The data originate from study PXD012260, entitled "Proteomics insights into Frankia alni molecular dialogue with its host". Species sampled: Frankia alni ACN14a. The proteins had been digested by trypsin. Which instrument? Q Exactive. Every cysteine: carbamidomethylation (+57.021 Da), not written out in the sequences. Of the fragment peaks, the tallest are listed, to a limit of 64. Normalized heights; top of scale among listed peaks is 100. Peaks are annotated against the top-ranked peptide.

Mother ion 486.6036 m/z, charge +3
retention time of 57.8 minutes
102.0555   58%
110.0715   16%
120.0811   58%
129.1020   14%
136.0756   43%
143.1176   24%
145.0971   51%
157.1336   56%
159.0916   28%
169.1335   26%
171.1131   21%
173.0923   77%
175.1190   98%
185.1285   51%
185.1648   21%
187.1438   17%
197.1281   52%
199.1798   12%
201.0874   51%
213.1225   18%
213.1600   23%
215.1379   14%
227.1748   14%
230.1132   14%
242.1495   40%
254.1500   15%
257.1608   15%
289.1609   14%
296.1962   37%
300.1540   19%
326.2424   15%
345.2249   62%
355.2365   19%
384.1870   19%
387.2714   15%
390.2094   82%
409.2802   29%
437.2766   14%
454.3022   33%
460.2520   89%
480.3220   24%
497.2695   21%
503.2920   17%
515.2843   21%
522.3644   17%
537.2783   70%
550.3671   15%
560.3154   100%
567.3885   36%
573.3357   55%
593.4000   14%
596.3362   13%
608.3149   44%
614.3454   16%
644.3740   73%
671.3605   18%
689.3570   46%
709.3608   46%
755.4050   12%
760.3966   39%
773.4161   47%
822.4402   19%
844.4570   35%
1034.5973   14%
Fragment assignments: 175.1190 is y1, 460.2520 is y4, 173.0923 is b2, 644.3740 is y6, 345.2249 is y3, 102.0555 is Imm-E, 573.3357 is y5, 145.0971 is a2, 773.4161 is y7, 242.1495 is int. AAV, 844.4570 is y8, 497.2695 is b6-H2O, 515.2843 is b6, 300.1540 is int. VAE, 614.3454 is b7, 257.1608 is y2-NH3, 230.1132 is int. SAA, 596.3362 is b7-H2O, 755.4050 is y7-H2O
Top candidate: TALSAAVAEAIDAVR
P(correct): 0.99
Formula: C62H108N18O22; Theoretical neutral mass: 1456.7886 Da; Error: +0.3 ppm; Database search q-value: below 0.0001; Source protein: Uncharacterized protein (FRAAL4990, Q0RFV9); Observed mass: 1456.789 Da